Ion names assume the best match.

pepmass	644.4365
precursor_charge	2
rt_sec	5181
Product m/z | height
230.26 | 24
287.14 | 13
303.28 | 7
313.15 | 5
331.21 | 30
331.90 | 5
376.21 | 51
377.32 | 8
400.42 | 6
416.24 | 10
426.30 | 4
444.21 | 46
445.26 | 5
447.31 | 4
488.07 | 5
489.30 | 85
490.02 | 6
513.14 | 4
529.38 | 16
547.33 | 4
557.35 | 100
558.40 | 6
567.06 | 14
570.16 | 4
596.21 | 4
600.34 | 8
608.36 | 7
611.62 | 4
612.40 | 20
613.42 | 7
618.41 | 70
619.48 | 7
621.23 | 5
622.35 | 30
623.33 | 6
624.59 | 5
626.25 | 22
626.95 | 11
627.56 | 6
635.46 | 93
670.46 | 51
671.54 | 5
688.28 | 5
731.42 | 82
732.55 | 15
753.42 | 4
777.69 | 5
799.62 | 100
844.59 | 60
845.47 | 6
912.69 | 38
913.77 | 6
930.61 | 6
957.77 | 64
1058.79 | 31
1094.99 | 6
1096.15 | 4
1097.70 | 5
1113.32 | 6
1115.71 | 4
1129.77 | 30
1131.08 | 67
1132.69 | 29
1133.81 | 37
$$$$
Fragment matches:
376.21	y1 +K(+229.16)
489.30	y2 +L
618.41	y3 +E
731.42	y4 +L
844.59	y5 +L
444.21	b2 +(+229.16)-IT
557.35	b3 +L
670.46	b4 +L
799.62	b5 +E
912.69	b6 +L
600.34	y3-H2O
426.30	b2-H2O
416.24	a2
529.38	a3
635.46	precursor-H2O++
377.32	y1 iso1
445.26	b2 iso1
558.40	b3 iso1
619.48	y3 iso1
671.54	b4 iso1
732.55	y4 iso1
845.47	y5 iso1
913.77	b6 iso1
Match: (+229.16)-ITLLELK(+229.16), 0.35; alternatively (+229.16)-LTLLQ(+0.98)LK(+229.16), 0.25; alternatively (+229.16)-TLLLQ(+0.98)LK(+229.16), 0.15

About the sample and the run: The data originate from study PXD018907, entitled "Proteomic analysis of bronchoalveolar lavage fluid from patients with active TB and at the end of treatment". The sample was obtained from Homo sapiens. Recorded for this sample: material: bronchoalveolar lavage fluid supernatant; mixed groups: active TB pretreatment and end of treatment in one TMT set; extract: albumin and IgG depleted, C18 StageTip fractionated peptides; fraction: fraction 10. The proteins were cleaved with trypsin. How were the spectra acquired? On Orbitrap Fusion Lumos, using CID. Low-resolution MS/MS; allow 0.5 m/z on fragment masses.